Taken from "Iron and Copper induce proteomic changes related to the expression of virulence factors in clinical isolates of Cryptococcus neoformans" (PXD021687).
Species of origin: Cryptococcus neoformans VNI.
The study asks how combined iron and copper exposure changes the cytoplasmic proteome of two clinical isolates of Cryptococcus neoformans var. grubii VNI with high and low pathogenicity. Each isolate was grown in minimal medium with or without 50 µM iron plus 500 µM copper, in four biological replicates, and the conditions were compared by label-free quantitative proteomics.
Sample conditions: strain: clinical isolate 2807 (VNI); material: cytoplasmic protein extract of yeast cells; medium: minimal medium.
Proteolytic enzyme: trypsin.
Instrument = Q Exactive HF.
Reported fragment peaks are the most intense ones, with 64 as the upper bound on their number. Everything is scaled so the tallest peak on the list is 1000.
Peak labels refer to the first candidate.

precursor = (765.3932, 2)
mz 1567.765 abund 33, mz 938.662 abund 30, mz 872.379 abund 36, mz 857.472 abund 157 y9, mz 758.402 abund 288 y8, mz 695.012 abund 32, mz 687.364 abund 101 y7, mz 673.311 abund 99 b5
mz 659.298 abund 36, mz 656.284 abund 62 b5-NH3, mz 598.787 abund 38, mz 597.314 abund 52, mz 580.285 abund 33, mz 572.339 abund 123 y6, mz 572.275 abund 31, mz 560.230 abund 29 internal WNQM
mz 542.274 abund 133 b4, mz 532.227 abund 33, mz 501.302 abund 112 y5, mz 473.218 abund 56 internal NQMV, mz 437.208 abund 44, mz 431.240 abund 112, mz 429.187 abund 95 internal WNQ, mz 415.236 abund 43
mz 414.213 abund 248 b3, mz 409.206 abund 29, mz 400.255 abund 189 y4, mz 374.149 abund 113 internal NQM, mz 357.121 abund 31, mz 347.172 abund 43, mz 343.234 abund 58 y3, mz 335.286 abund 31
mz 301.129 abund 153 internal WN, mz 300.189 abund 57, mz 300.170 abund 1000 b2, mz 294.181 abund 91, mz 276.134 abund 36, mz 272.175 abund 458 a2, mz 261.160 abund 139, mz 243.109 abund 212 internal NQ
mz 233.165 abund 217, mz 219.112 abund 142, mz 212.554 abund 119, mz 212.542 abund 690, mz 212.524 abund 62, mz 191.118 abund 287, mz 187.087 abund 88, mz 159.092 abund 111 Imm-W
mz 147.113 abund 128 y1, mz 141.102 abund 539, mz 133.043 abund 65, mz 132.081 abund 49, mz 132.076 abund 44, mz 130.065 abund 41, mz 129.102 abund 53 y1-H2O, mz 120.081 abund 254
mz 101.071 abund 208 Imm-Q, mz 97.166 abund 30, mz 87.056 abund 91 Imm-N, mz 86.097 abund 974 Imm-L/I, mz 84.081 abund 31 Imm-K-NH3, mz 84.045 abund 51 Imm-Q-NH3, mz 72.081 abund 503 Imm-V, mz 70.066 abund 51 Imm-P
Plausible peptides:
#1 IWNQMVADATGPVK 0.99
Modified residues: none | Molecular formula: C68H108N18O20S | Calculated mass: 1528.7708 Da | Mass error: +0.7 ppm | Bond coverage: 11 of 13 | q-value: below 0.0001 | Protein match: Argonaute (CNAG_04609, J9VW13) | Residues: 91-104 | Organism: Cryptococcus neoformans | Precursor neutral mass: 1528.772 Da | Residues the ladder does not order: I1-W2, P12-V13